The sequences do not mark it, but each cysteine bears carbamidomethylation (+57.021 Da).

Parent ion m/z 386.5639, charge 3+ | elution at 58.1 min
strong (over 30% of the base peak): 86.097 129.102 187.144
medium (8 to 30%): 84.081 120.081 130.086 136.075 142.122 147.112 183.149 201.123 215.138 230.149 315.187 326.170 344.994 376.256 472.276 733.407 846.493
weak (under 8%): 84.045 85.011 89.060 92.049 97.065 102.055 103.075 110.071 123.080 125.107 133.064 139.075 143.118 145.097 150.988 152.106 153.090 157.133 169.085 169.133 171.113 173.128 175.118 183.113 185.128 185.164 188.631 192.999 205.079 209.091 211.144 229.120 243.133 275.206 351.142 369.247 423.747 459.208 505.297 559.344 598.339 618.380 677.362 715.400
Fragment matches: 147.112 y1+, 275.206 y2+, 376.256 y3+, 188.631 y3++, 505.297 y4+, 618.380 y5+, 733.407 y6+, 846.493 y7+, 423.747 y7++, 472.276 y8++, 315.187 y8+++, 215.138 b2+, 129.102 y1-H2O+, 130.086 y1-NH3+, 715.400 y6-H2O+, 187.144 a2+, 183.149 int(PL-CO), 201.123 int(LD-CO), 211.144 int(PL), 229.120 int(LD), 230.149 int(TK), 243.133 int(IE), 326.170 int(PLD), 459.208 int(DIET), 84.045 imm E-H2O, 84.081 imm K-NH3, 86.097 imm L/I, 102.055 imm E
Match: LTPLDIETKK, 99%
Formula: C52H92N12O17
Mass error: -0.4 ppm
Measured neutral mass: 1156.670 Da

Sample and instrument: Metaproteomics of free-living bacterioplankton (0.2–3 µm) during a North Sea spring phytoplankton bloom, sampled at 7 am and 9 pm on three consecutive days to resolve semi-diurnal changes, plus single morning samples six days before and four days after to capture longer-term changes. Each filter was analysed in replicate by gel fractionation LC-MS/MS. Recorded for this sample: organism: bacterioplankton community (unclassified bacteria); material: seawater, 0.2-3 µm filter fraction (free-living bacteria); setting: coastal North Sea, 1 m depth, spring phytoplankton bloom; time: sampling day 7; time of day: 9 pm (late); fraction: gel slice 19. Protease for the digest: trypsin. The fragmentation method was HCD, and the measurements were made on Q Exactive.